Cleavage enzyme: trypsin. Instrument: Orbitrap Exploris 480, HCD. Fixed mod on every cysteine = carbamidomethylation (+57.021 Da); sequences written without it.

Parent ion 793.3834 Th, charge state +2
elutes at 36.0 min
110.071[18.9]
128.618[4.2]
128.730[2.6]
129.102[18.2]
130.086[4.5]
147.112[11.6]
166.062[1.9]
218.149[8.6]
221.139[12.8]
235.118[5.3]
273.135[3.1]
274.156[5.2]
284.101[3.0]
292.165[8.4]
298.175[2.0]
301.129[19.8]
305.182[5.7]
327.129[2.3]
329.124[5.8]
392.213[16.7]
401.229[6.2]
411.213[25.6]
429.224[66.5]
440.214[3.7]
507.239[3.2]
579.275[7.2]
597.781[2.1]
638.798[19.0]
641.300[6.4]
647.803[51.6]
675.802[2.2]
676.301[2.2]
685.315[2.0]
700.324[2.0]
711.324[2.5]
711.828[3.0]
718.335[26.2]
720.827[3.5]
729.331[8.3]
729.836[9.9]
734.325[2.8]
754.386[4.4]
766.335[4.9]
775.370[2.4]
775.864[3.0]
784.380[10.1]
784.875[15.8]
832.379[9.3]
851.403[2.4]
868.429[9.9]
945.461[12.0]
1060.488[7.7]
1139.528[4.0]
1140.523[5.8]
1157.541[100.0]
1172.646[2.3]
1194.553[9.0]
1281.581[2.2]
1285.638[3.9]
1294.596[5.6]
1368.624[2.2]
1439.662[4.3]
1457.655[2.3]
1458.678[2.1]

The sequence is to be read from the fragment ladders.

The precursor ion (m/z 793.3834, charge 2+) has a neutral mass of 1584.752 Da.

y ions: C-terminus first, starting mass water plus a proton (19.018):
y1 147.112: +128.094 = K
y2 218.149: +71.037 = A
y3 305.182: +87.033 = S
y4 392.213: +87.031 = S
y5 507.239: +115.026 = D
y7 718.335: +211.096 = a gap that fits N + P (order open)
y8 832.379: +114.044 = N
y9 945.461: +113.082 = L/I
y10 1060.488: +115.027 = D
y11 1157.541: +97.053 = P
y12 1294.596: +137.055 = H
y13 1457.655: +163.059 = Y
MH+ minus the last y ion: 128.10 = K

Here is the b series, read from the N-terminus and starting from a proton (1.007):
b2 292.165: +291.158 = a gap that fits K + Y (order open)
b3 429.224: +137.059 = H
b5 641.300: +212.076 = a gap that fits D + P (order open)
b6 754.386: +113.086 = L/I
b7 868.429: +114.043 = N
b(n) 1194.553: +326.124 = a mass that would fit Y + Y
b(n) 1281.581: +87.028 = S
b(n) 1368.624: +87.043 = S
b(n) 1439.662: +71.038 = A
Going from the last b ion to the whole peptide (MH+ minus water): 128.09 = K

Combined: KYHPDLN[211.096]DSSAK. These steps give only the mass of each gap. Mass does not tell L from I, so L stands for either.

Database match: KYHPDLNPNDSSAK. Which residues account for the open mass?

- PN: calculated 211.096, observed 211.096
The peptide's calculated mass is 1584.753 Da.

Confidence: high, 99%
Peak identities:
imm. H 110.071
y1-H2O 129.102
y1-NH3 130.086
y1 147.112
y2 218.149
internal-HP 235.118
internal-YH-CO 273.135
b2-H2O 274.156
b2 292.165
internal-YH 301.129
y3 305.182
internal-PND 327.129
y4 392.213
a3 401.229
b3-H2O 411.213
b3 429.224
internal-PDLN 440.214
y5 507.239
y11^2+ 579.275
b10^2+ 597.781
y12-H2O^2+ 638.798
b5 641.300
y12^2+ 647.803
b12-H2O^2+ 675.802
b12-NH3^2+ 676.301
y7-H2O 700.324
b13-H2O^2+ 711.324
b13-H2O^2+ iso1 711.828
y7 718.335
y13-NH3^2+ 720.827
y13^2+ 729.331
y13^2+ iso1 729.836
b6 754.386
parent-H2O^2+ 784.380
parent-NH3^2+ 784.875
y8 832.379
b7-NH3 851.403
b7 868.429
y9 945.461
y10 1060.488
y11-H2O 1139.528
y11-NH3 1140.523
y11 1157.541
b10 1194.553
b11 1281.581
y12 1294.596
b12 1368.624
b13 1439.662
y13 1457.655